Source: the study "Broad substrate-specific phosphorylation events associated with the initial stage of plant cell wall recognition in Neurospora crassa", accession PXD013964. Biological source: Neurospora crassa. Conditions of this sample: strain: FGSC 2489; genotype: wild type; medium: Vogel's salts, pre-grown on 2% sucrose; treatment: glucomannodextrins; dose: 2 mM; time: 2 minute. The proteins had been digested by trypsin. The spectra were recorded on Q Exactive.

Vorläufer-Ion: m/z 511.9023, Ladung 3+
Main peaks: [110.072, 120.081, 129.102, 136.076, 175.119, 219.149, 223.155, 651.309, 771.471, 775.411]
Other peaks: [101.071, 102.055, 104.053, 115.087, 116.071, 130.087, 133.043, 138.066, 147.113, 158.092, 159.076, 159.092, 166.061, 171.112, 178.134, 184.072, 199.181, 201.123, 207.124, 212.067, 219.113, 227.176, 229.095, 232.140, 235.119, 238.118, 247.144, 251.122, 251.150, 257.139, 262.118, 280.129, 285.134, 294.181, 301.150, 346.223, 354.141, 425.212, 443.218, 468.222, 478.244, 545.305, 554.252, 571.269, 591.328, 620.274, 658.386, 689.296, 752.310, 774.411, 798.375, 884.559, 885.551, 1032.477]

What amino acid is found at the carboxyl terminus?
The residue is arginine (R).

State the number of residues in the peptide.
Length: 12 residues.

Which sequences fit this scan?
{"NNLC(+57.02)PHFPEYSR": 0.99}

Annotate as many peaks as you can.
y1+ (175.119) | y3+ (425.212) | y4+ (554.252) | y5+ (651.309) | y6+ (798.375) | y7++ (468.222) | y8+ (1032.477) | b2+ (229.095) | y1-NH3+ (158.092) | b2-NH3+ (212.067) | imm. E (102.055) | imm. H (110.072) | imm. F (120.081) | imm. C(cam) (133.043) | imm. Y (136.076)

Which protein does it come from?
Nitrite reductase [NAD(P)H] (nit-6, P38681), residues 555 to 566.

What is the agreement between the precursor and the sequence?
The calculated value is m/z 511.9016, and the resulting error is +1.3 ppm.